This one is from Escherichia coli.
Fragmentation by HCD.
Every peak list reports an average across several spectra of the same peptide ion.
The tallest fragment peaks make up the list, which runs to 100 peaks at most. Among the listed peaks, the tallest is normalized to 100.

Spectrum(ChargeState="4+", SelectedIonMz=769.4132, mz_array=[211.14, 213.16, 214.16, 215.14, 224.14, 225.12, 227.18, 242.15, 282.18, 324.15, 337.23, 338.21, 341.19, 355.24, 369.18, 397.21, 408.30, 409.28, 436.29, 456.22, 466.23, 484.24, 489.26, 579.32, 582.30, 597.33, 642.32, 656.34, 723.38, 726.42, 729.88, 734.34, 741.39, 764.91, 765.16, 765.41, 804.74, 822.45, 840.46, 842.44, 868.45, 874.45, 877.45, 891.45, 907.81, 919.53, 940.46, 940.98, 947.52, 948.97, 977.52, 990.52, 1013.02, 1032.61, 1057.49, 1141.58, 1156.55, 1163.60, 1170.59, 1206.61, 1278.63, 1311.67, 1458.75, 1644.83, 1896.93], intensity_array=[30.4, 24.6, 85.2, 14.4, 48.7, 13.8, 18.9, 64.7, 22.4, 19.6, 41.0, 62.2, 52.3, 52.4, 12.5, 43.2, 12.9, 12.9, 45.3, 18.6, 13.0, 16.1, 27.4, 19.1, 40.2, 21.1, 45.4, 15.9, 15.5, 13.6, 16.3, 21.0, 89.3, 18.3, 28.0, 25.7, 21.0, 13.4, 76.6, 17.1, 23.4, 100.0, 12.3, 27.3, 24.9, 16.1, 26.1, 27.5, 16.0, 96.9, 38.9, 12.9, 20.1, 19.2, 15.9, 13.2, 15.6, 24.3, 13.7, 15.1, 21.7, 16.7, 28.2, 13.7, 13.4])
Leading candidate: QLIVPLADSLKPGTYTVDWHVVSVDGHK, 0.99
PTMs: none; Formula: C141H220N36O41; Monoisotopic mass: 3073.6237 Da; Protein's organism: Escherichia coli
Fragment assignments:
* 211.14 = PL internal
* 213.16 = IV internal
* 214.16 = a2
* 224.14 = b2-H2O
* 225.12 = b2-NH3
* 227.18 = LI internal
* 242.15 = b2
* 282.18 = PLA internal
* 324.15 = WH internal
* 337.23 = b3-H2O
* 338.21 = b3-NH3
* 341.19 = y3
* 355.24 = b3
* 397.21 = PLAD internal
* 436.29 = b4-H2O
* 456.22 = y4
* 484.24 = PLADS internal
* 489.26 = y9(2+)
* 582.30 = y10(2+)
* 597.33 = PLADSL internal
* 642.32 = y6
* 723.38 = y7-H2O
* 741.39 = y7
* 764.91 = prec-H2O(4+)
* 765.16 = prec-NH3(4+)
* 765.41 = prec-NH3(4+) iso1
* 822.45 = y8-H2O
* 840.46 = y8
* 874.45 = y24(3+)
* 919.53 = b9-H2O
* 940.46 = y17-NH3(2+)
* 940.98 = y17-NH3(2+) iso1
* 947.52 = b18-H2O(2+)
* 948.97 = y17(2+)
* 977.52 = y9
* 1013.02 = y18(2+)
* 1032.61 = b10-H2O
* 1163.60 = y10
* 1170.59 = y21(2+)
* 1278.63 = y11
* 1896.93 = y17